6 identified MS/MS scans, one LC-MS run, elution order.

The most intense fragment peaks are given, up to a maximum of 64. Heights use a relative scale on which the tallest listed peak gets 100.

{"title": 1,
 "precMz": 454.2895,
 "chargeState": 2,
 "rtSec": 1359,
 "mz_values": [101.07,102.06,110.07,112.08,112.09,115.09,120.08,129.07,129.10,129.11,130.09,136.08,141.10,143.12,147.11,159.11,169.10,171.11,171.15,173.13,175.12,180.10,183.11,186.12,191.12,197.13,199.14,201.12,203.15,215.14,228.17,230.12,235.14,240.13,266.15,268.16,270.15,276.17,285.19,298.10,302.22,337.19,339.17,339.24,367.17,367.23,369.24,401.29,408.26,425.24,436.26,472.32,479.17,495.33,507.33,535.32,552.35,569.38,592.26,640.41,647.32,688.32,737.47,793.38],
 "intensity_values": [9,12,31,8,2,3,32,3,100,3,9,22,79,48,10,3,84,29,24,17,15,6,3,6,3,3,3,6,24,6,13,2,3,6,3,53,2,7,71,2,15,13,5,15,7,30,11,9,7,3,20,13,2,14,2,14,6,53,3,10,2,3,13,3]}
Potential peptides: {"LGPALAPLR": "90%"}
Taxon: Sus scrofa
Fragment matches:
m/z 112.09: immonium R-NH3
m/z 129.11: immonium R
m/z 143.12: a2
m/z 171.11: b2
m/z 175.12: y1
m/z 268.16: b3
m/z 285.19: y5++
m/z 369.24: y7++
m/z 552.35: y5-NH3
m/z 569.38: y5
m/z 640.41: y6
m/z 737.47: y7

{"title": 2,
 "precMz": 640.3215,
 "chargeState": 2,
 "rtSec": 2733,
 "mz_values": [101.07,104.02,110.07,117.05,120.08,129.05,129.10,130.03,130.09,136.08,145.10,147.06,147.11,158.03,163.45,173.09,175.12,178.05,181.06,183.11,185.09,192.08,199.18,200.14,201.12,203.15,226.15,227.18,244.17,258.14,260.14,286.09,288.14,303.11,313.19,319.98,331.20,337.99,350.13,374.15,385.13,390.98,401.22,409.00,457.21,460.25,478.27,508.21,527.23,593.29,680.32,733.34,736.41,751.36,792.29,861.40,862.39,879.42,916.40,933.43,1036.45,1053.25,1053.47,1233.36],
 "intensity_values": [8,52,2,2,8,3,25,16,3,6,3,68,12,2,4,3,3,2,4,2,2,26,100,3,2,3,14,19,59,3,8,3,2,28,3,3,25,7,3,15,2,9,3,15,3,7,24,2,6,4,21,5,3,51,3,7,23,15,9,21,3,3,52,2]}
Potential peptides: {"LIC[+71.0371]QASDFSPK": "90%"}
Fragment matches:
m/z 101.07: immonium Q
m/z 120.08: immonium F
m/z 129.10: y1-H2O
m/z 130.09: y1-NH3
m/z 147.11: y1
m/z 185.09: internal SP
m/z 199.18: a2
m/z 226.15: y2-H2O
m/z 227.18: b2
m/z 244.17: y2
m/z 260.14: internal IC[+71.0371]-CO
m/z 288.14: internal IC[+71.0371]
m/z 303.11: internal C[+71.0371]Q
m/z 313.19: y3-H2O
m/z 331.20: y3
m/z 350.13: internal SDF
m/z 374.15: internal C[+71.0371]QA
m/z 401.22: b3
m/z 460.25: y4-H2O
m/z 478.27: y4
m/z 527.23: y9++
m/z 593.29: y5
m/z 680.32: y6
m/z 733.34: y7-H2O
m/z 751.36: y7
m/z 861.40: y8-H2O
m/z 862.39: y8-NH3
m/z 879.42: y8
m/z 1036.45: y9-NH3
m/z 1053.47: y9

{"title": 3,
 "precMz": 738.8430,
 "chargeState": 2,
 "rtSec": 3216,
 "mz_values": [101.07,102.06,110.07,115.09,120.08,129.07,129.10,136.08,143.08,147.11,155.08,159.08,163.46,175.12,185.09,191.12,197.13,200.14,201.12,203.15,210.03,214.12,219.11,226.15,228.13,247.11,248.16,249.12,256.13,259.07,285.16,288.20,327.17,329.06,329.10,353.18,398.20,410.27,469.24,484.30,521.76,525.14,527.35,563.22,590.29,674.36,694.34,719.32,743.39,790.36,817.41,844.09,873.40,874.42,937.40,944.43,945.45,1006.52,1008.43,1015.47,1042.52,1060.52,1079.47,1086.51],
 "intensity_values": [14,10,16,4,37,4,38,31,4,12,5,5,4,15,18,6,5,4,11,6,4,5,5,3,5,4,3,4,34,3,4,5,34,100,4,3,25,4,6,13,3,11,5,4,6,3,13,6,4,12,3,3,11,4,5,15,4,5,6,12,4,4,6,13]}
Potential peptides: {"(+42.01)-AAAAAAAM(+15.99)AEQESAR": "99%"}
Fragment matches:
m/z 101.07: immonium Q
m/z 102.06: immonium E
m/z 175.12: y1
m/z 185.09: b2
m/z 214.12: internal AAA
m/z 228.13: a3
m/z 256.13: b3
m/z 285.16: internal AAAA
m/z 327.17: b4
m/z 398.20: b5
m/z 469.24: b6
m/z 590.29: y5
m/z 719.32: y6
m/z 790.36: y7
m/z 873.40: y8-CH4SO
m/z 937.40: y8
m/z 1008.43: y9
m/z 1015.47: b11
m/z 1079.47: y10
m/z 1086.51: y11-CH4SO

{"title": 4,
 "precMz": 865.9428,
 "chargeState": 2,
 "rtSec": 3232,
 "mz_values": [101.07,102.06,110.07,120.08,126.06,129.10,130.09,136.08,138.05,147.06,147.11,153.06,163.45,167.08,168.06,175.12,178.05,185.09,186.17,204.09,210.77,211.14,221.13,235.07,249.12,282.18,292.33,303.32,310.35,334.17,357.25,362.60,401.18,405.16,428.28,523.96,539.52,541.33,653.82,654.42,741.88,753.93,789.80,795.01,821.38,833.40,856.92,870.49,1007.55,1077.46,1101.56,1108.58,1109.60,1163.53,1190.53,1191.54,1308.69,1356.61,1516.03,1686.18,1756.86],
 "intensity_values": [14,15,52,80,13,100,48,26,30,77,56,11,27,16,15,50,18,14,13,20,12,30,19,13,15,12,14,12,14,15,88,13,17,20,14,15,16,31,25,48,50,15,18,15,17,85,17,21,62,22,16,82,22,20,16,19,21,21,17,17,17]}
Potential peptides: {"FTC[+71.0371]TVTHTDLPSPLK": "90%"}
Fragment matches:
m/z 110.07: immonium H
m/z 120.08: immonium F
m/z 129.10: y1-H2O
m/z 130.09: y1-NH3
m/z 147.11: y1
m/z 167.08: internal PS-H2O
m/z 185.09: internal PS
m/z 211.14: internal LP
m/z 221.13: a2
m/z 249.12: b2
m/z 357.25: y3
m/z 405.16: b3-H2O
m/z 541.33: y5
m/z 654.42: y6
m/z 741.88: y13++
m/z 870.49: y8
m/z 1007.55: y9
m/z 1077.46: b9
m/z 1108.58: y10
m/z 1356.61: b12-H2O

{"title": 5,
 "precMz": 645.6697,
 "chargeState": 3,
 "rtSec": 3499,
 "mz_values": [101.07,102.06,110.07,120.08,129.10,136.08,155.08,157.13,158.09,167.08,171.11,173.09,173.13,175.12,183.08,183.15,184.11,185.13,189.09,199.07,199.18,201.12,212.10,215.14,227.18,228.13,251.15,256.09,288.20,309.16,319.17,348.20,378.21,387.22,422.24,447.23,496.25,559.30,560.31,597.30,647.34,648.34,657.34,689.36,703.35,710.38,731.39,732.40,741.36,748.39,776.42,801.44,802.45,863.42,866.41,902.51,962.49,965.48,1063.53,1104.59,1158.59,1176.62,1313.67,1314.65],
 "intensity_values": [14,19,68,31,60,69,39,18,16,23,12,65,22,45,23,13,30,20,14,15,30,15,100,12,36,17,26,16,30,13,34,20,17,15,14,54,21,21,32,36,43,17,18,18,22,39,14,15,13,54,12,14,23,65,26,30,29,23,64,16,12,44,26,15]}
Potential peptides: {"EAPNPIHLTVDTSLQSGR": "99%"}
Fragment matches:
m/z 101.07: immonium Q
m/z 102.06: a1
m/z 110.07: immonium H
m/z 158.09: y1-NH3
m/z 173.09: a2
m/z 175.12: y1
m/z 183.08: b2-H2O
m/z 309.16: internal PNP
m/z 319.17: y3
m/z 348.20: internal PIH
m/z 422.24: internal PNPI
m/z 447.23: y4
m/z 559.30: internal PNPIH
m/z 560.31: y5
m/z 647.34: y6
m/z 648.34: y12-H2O++
m/z 657.34: y12++
m/z 741.36: b7-H2O
m/z 748.39: y7
m/z 863.42: y8
m/z 962.49: y9
m/z 1063.53: y10
m/z 1176.62: y11
m/z 1313.67: y12

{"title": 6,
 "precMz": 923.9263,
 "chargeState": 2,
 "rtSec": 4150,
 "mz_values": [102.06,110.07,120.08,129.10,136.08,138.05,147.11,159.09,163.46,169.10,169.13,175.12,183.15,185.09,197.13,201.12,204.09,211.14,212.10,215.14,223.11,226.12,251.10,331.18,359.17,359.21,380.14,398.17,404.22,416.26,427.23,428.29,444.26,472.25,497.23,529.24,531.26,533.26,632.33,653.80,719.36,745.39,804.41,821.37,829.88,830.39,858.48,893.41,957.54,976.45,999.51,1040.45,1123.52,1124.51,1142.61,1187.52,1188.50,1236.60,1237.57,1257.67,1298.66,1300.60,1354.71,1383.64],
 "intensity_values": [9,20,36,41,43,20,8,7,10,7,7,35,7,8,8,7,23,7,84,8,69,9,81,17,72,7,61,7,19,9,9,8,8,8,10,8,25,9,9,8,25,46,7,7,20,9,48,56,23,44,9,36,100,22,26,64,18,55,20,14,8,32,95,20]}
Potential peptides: {"TSPNFLFM[+15.9949]C[+71.0371]SVESAAR": "90%"}
Taxon: Sus scrofa
Fragment matches:
m/z 102.06: immonium E
m/z 120.08: immonium F
m/z 175.12: y1
m/z 359.17: internal PNF
m/z 404.22: y4
m/z 472.25: internal PNFL
m/z 529.24: b5-H2O
m/z 533.26: y5
m/z 632.33: y6
m/z 719.36: y7
m/z 821.37: y14-NH3++
m/z 829.88: y14++
m/z 893.41: y8
m/z 976.45: y9-CH4SO
m/z 1040.45: y9
m/z 1123.52: y10-CH4SO
m/z 1187.52: y10
m/z 1236.60: y11-CH4SO
m/z 1300.60: y11

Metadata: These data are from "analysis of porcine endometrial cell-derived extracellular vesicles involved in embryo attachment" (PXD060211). Origin (species): Sus scrofa domesticus. EVs isolated from serum-free conditioned medium of primary endometrial cells; proteins separated by 12.5% SDS-PAGE, in-gel trypsin digestion; nano-RP C18 LC (100 min gradient) on Q Exactive Plus, DDA; emPAI quantification. Sample details: strain: primary endometrial cells; material: extracellular vesicles from cell culture medium; medium: DMEM without fetal bovine serum. The proteins underwent trypsin digestion.